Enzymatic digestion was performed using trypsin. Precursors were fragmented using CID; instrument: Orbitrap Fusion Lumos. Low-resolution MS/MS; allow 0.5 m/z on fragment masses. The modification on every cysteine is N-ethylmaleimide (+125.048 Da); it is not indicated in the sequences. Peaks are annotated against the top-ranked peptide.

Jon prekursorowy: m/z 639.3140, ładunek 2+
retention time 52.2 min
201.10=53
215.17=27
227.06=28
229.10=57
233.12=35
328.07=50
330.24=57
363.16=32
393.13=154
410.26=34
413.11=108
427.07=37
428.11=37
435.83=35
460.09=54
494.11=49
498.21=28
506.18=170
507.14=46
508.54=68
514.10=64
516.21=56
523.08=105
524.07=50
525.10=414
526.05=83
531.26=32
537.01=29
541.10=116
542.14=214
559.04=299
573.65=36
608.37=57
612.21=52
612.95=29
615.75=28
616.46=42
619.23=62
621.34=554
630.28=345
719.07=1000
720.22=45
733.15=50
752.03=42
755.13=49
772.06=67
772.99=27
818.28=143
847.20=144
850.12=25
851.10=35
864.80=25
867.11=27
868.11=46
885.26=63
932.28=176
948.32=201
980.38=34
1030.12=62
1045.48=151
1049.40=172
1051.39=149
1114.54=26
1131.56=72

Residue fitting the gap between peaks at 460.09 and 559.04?
Subtraction gives 98.95, which matches the residue mass of valine (V) (99.07).

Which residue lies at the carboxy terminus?
Lysine [K].

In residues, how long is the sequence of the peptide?
Length: 11 residues.

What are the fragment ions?
719.07 [y6] | 630.28 [precursor-H2O^2+] | 559.04 [b5] | 542.14 [b5-NH3] | 932.28 [y8] | 1045.48 [y9] | 818.28 [y7] | 541.10 [b5-H2O] | 523.08 [y9^2+] | 1131.56 [b10] | 460.09 [b4] | 328.07 [b3-H2O] | 494.11 [y4] | 720.22 [y6 M+1] | 573.65 [y10^2+] | 233.12 [b2] | 363.16 [y3]

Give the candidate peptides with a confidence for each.
1) MTLNVPQMDTK, probability 0.99